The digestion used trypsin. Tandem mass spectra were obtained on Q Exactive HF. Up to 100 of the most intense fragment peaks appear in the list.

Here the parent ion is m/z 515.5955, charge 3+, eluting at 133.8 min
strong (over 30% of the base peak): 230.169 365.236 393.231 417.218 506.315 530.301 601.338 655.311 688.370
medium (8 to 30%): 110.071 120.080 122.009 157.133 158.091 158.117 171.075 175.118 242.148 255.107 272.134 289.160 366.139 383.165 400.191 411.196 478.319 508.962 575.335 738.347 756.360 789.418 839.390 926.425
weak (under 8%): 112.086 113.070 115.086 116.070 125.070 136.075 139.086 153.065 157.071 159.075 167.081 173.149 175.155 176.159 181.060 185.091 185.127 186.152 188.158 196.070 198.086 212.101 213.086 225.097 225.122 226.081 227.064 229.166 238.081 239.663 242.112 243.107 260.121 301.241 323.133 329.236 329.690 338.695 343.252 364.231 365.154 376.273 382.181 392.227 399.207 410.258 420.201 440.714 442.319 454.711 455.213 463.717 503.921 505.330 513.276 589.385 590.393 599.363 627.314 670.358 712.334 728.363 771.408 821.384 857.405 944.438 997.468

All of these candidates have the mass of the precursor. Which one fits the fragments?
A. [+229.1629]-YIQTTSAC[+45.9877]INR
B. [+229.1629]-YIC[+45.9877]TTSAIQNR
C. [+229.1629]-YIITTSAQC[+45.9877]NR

Answer: B

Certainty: secure
Peaks accounted for: y(1) at 175.118, y(2) at 289.160, y(3) at 417.218, y(4) at 530.301, y(5) at 601.338, y(6) at 688.370, y(7) at 789.418, b(1) at 393.231, b(2) at 506.315, b(3) at 655.311, b(4) at 756.360, b(5) at 857.405, b(6) at 944.438, y(1)-NH3 at 158.091, y(2)-NH3 at 272.134, y(3)-H2O at 399.207, y(3)-NH3 at 400.191, y(4)-NH3 at 513.276, y(6)-H2O at 670.358, y(7)-H2O at 771.408, b(4)-H2O at 738.347, b(5)-H2O at 839.390, b(6)-H2O at 926.425, b(7)-H2O at 997.468, a(1) at 365.236, a(2) at 478.319, a(3) at 627.314, a(4) at 728.363, AI-CO internal at 157.133, SA internal at 159.075, AI internal at 185.127, TSA-H2O internal at 242.112, IQ internal at 242.148, QN internal at 243.107, TSA internal at 260.121, Imm-R-NH3 at 112.086, Imm-Y at 136.075, whole tag at 230.169